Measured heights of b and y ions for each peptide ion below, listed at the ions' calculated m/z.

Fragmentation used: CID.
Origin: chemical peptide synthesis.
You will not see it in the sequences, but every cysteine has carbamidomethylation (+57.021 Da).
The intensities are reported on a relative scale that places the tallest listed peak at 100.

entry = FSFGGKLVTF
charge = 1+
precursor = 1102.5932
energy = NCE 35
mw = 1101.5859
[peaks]
955.525 <3> "y(9)"
937.514 <47> "b(9)"
868.493 <7> "y(8)"
836.466 <100> "b(8)"
737.398 <35> "b(7)"
721.424 <5> "y(7)"
664.403 <2> "y(6)"
624.314 <18> "b(6)"
607.381 <2> "y(5)"
496.219 <2> "b(5)"
479.286 <1> "y(4)"
439.198 <1> "b(4)"
382.176 <1> "b(3)"
366.202 <1> "y(3)"
//

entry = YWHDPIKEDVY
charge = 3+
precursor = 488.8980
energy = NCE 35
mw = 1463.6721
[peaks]
1184.537 <1> "b(9)"
1069.510 <1> "b(8)"
978.478 <1> "y(8)"
940.468 <1> "b(7)"
863.451 <5> "y(7)"
812.373 <4> "b(6)"
766.398 <1> "y(6)"
699.289 <1> "b(5)"
653.314 <3> "y(5)"
651.312 <3> "y(10)++"
642.306 <100> "b(10)++"
602.236 <9> "b(4)"
592.772 <9> "b(9)++"
558.272 <1> "y(9)++"
535.259 <1> "b(8)++"
525.219 <1> "y(4)"
489.743 <1> "y(8)++"
487.209 <1> "b(3)"
470.737 <2> "b(7)++"
432.229 <13> "y(7)++"
406.690 <1> "b(6)++"
383.703 <1> "y(6)++"
350.150 <1> "b(2)"
350.148 <1> "b(5)++"
301.622 <15> "b(4)++"
281.150 <1> "y(2)"
244.108 <1> "b(3)++"
182.081 <19> "y(1)"
//

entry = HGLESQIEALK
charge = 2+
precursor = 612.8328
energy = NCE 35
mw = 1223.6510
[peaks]
1087.599 <100> "y(10)"
1078.553 <43> "b(10)"
1030.578 <59> "y(9)"
965.469 <52> "b(9)"
917.494 <54> "y(8)"
894.432 <40> "b(8)"
788.451 <44> "y(7)"
765.389 <23> "b(7)"
701.419 <6> "y(6)"
652.305 <26> "b(6)"
573.361 <8> "y(5)"
544.303 <1> "y(10)++"
539.780 <2> "b(10)++"
524.246 <4> "b(5)"
515.793 <1> "y(9)++"
483.238 <9> "b(9)++"
460.277 <16> "y(4)"
459.251 <1> "y(8)++"
447.719 <19> "b(8)++"
437.214 <23> "b(4)"
383.198 <9> "b(7)++"
351.213 <1> "y(6)++"
331.234 <20> "y(3)"
326.656 <2> "b(6)++"
308.172 <14> "b(3)"
287.184 <1> "y(5)++"
260.197 <9> "y(2)"
195.088 <23> "b(2)"
//

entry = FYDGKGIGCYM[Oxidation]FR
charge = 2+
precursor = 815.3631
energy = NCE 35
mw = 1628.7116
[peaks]
1482.650 <1> "y(12)"
1455.607 <3> "b(12)"
1319.587 <4> "y(11)"
1308.539 <4> "b(11)"
1204.560 <7> "y(10)"
1161.503 <3> "b(10)"
1147.539 <5> "y(9)"
1019.444 <100> "y(8)"
998.440 <6> "b(9)"
962.422 <18> "y(7)"
849.338 <84> "y(6)"
838.409 <4> "b(8)"
792.317 <8> "y(5)"
781.388 <44> "b(7)"
741.829 <10> "y(12)++"
728.307 <6> "b(12)++"
668.304 <18> "b(6)"
660.297 <71> "y(11)++"
654.773 <4> "b(11)++"
632.286 <12> "y(4)"
611.282 <21> "b(5)"
602.784 <73> "y(10)++"
581.255 <2> "b(10)++"
574.273 <9> "y(9)++"
510.225 <1> "y(8)++"
483.187 <9> "b(4)"
469.223 <4> "y(3)"
426.166 <8> "b(3)"
425.173 <2> "y(6)++"
322.187 <3> "y(2)"
311.139 <6> "b(2)"
//

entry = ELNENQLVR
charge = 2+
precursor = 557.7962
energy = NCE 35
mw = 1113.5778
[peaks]
985.543 <1> "y(8)"
940.473 <21> "b(8)"
872.458 <66> "y(7)"
841.405 <8> "b(7)"
758.416 <38> "y(6)"
728.321 <5> "b(6)"
629.373 <100> "y(5)"
600.262 <4> "b(5)"
515.330 <44> "y(4)"
493.275 <7> "y(8)++"
486.219 <8> "b(4)"
436.733 <58> "y(7)++"
387.271 <74> "y(3)"
379.711 <1> "y(6)++"
357.177 <4> "b(3)"
315.190 <1> "y(5)++"
274.187 <83> "y(2)"
258.169 <1> "y(4)++"
243.134 <12> "b(2)"
175.119 <72> "y(1)"
//

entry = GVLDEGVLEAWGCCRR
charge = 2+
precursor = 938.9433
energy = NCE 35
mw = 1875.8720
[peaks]
1720.789 <5> "y(14)"
1702.768 <3> "b(15)"
1607.705 <1> "y(13)"
1546.667 <1> "b(14)"
1492.678 <1> "y(12)"
1386.636 <1> "b(13)"
1363.636 <1> "y(11)"
1306.614 <1> "y(10)"
1226.605 <1> "b(12)"
1207.546 <1> "y(9)"
1169.584 <1> "b(11)"
1094.462 <1> "y(8)"
983.504 <1> "b(10)"
965.419 <6> "y(7)"
912.467 <7> "b(9)"
910.433 <6> "y(15)++"
894.382 <8> "y(6)"
860.898 <4> "y(14)++"
851.887 <2> "b(15)++"
804.356 <5> "y(13)++"
783.425 <3> "b(8)"
746.843 <100> "y(12)++"
708.303 <2> "y(5)"
682.322 <36> "y(11)++"
670.341 <2> "b(7)"
653.811 <2> "y(10)++"
651.281 <1> "y(4)"
604.277 <2> "y(9)++"
571.272 <2> "b(6)"
547.735 <1> "y(8)++"
514.251 <1> "b(5)"
491.251 <1> "y(3)"
385.208 <1> "b(4)"
331.220 <1> "y(2)"
270.181 <1> "b(3)"
//

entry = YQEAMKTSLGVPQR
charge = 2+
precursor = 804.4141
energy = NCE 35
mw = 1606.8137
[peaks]
1444.758 <1> "y(13)"
1433.709 <4> "b(13)"
1316.699 <24> "y(12)"
1305.651 <1> "b(12)"
1208.598 <55> "b(11)"
1187.656 <26> "y(11)"
1116.619 <38> "y(10)"
1109.530 <7> "b(10)"
1052.508 <17> "b(9)"
985.579 <61> "y(9)"
939.424 <7> "b(8)"
857.484 <100> "y(8)"
852.392 <17> "b(7)"
756.436 <47> "y(7)"
751.344 <9> "b(6)"
722.882 <7> "y(13)++"
717.358 <5> "b(13)++"
669.404 <18> "y(6)"
658.853 <27> "y(12)++"
623.249 <15> "b(5)"
594.332 <5> "y(11)++"
558.813 <2> "y(10)++"
556.320 <48> "y(5)"
499.299 <12> "y(4)"
493.293 <3> "y(9)++"
492.209 <11> "b(4)"
470.216 <1> "b(8)++"
429.246 <1> "y(8)++"
426.700 <1> "b(7)++"
421.172 <8> "b(3)"
400.230 <67> "y(3)"
303.178 <1> "y(2)"
292.129 <11> "b(2)"
//